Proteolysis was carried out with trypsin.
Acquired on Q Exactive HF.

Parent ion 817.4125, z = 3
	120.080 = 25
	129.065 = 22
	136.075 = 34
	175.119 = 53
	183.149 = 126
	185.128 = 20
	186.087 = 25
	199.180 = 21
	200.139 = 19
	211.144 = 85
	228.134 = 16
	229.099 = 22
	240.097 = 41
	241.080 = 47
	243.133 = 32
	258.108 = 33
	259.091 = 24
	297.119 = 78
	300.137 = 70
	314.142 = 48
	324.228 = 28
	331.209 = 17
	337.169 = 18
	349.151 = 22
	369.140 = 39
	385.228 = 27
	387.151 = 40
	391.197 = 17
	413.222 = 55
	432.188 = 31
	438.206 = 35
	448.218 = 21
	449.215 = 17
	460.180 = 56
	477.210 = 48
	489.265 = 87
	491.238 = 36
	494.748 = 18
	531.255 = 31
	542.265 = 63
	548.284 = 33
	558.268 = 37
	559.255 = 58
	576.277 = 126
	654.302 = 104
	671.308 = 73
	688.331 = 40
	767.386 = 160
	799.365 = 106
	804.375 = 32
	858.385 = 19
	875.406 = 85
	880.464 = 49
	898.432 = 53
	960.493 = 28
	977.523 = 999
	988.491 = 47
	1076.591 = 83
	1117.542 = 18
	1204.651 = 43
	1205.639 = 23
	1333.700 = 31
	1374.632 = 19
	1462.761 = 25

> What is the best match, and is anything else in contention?
#1 QGQYVPMAIEEQVPIIYC[+57.0215]GVR, very high

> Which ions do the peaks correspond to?
175.119 y_1, 331.209 y_3, 491.238 y_4, 654.302 y_5, 767.386 y_6, 880.464 y_7, 977.523 y_8, 489.265 y_8++, 1076.591 y_9, 1204.651 y_10, 1333.700 y_11, 186.087 b_2, 314.142 b_3, 477.210 b_4, 576.277 b_5, 804.375 b_7, 875.406 b_8, 988.491 b_9, 1117.542 b_10, 1374.632 b_12, 960.493 y_8-NH3, 297.119 b_3-NH3, 460.180 b_4-NH3, 558.268 b_5-H2O, 559.255 b_5-NH3, 858.385 b_8-NH3, 449.215 a_4, 548.284 a_5, 183.149 int PI-CO, 185.128 int AI, 200.139 int QV-CO, 211.144 int PI, 228.134 int QV, 229.099 int PM, 240.097 int EQ-H2O, 241.080 int EE-H2O, 243.133 int IE, 258.108 int EQ, 259.091 int EE, 300.137 int PMA, 324.228 int PII, 349.151 int GQY, 369.140 int EEQ-H2O, 387.151 int EEQ, 391.197 int QYV, 413.222 int PMAI, 448.218 int GQYV, 542.265 int PMAIE, 671.308 int PMAIEE, 136.075 immonium Y

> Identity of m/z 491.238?
m/z 491.238, ion y_4, the last 4 residues (CGVR), charge 1+.

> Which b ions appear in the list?
b2, b3, b4, b5, b7, b8, b9, b10 and b12.

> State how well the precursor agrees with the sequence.
Against the calculated m/z of 817.4117, the error is +0.9 ppm.